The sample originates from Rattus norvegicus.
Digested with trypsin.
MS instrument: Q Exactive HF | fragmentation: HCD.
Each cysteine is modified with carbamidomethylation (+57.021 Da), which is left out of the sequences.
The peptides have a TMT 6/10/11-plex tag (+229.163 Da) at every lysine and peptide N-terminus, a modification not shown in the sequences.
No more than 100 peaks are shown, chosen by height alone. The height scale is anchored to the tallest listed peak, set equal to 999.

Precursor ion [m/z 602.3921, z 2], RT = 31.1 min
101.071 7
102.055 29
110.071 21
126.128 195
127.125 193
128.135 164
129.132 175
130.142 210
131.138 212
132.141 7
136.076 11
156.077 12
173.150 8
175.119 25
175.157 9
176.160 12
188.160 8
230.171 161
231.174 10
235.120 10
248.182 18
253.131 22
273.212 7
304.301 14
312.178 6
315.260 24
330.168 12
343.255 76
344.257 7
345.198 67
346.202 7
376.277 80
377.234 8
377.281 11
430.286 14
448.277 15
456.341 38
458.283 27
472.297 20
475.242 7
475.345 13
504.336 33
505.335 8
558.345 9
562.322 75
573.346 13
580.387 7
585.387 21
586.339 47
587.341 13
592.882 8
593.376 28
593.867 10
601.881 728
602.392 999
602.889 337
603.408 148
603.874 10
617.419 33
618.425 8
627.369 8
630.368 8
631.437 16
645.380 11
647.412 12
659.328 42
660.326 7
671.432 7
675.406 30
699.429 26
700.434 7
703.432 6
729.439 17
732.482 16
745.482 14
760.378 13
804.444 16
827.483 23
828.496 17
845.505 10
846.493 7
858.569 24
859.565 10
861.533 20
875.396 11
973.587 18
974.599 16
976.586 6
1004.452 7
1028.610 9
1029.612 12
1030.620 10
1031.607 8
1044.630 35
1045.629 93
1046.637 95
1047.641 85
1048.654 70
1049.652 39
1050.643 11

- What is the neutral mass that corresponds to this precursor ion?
  1202.770 Da, calculated as (m/z − 1.00728) × 2.

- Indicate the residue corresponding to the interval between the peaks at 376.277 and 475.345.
  Difference 99.068, in line with valine (V) (residue mass 99.068).

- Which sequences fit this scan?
  LETGVVK
Confidence: firm, 99%
Other candidates: none

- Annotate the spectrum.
  m/z 102.055: Imm-E
m/z 126.128: tag reporter
m/z 127.125: tag reporter
m/z 128.135: tag reporter
m/z 129.132: tag reporter
m/z 130.142: tag reporter
m/z 131.138: tag reporter
m/z 132.141: tag reporter+i
m/z 230.171: whole tag
m/z 231.174: whole tag+i
m/z 315.260: a(1)
m/z 343.255: b(1)
m/z 344.257: b(1)+i
m/z 376.277: y(1)
m/z 377.281: y(1)+i
m/z 472.297: b(2)
m/z 475.345: y(2)
m/z 573.346: b(3)
m/z 602.392: precursor^2
m/z 602.889: precursor^2+i
m/z 630.368: b(4)
m/z 631.437: y(4)
m/z 729.439: b(5)
m/z 732.482: y(5)
m/z 861.533: y(6)
Probable second peptide in the scan: FANIEEDTPSYHR, charge 3, m/z 603.30; its peaks: y(1) 175.119, y(2) 312.178, b(2) 448.277, y(3) 475.242, b(3) 562.322, y(5) 659.328, b(4) 675.406, y(6) 760.378, b(5) 804.444, y(8) 1004.452